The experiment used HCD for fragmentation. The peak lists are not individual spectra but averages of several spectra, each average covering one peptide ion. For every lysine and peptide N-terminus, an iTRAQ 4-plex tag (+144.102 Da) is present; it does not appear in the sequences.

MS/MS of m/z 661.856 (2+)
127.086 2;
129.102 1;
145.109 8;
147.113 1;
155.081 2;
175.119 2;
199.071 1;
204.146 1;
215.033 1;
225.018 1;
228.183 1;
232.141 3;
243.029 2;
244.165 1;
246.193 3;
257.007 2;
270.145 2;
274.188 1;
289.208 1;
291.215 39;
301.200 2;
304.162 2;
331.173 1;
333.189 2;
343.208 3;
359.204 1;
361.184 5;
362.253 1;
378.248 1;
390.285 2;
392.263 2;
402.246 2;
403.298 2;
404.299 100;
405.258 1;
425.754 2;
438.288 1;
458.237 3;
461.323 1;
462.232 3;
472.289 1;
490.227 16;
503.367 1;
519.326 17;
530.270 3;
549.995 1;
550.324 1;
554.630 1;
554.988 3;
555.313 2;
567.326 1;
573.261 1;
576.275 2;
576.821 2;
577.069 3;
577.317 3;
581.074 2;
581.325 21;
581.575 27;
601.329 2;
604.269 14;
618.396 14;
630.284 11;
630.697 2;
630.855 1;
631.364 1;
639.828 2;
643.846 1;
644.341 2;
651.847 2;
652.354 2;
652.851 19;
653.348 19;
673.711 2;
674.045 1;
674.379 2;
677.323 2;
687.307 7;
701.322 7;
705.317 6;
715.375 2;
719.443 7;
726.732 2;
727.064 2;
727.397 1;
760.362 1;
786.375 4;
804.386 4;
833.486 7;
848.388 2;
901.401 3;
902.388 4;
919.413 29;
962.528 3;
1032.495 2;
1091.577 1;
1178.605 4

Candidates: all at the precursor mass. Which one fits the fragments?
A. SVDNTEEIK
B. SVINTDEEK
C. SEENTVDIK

SEENTVDIK, listed as C. b and y ions with a match: 6 for A, 4 for B and 16 for C.

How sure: 99%
Matched peaks:
404.299: y2
291.215: y1
919.413: b7
653.348: precursor-NH3²⁺
652.851: precursor-H2O²⁺
519.326: y3
490.227: b3
604.269: b4
618.396: y4
145.109: cleaved tag
687.307: b5-H2O
833.486: y6
719.443: y5
705.317: b5
361.184: b2
786.375: b6-H2O
804.386: b6
902.388: b7-NH3
232.141: b1
462.232: a3
901.401: b7-H2O
962.528: y7
677.323: a5
333.189: a2
1032.495: b8
576.275: a4
204.146: a1
274.188: y1-NH3
1091.577: y8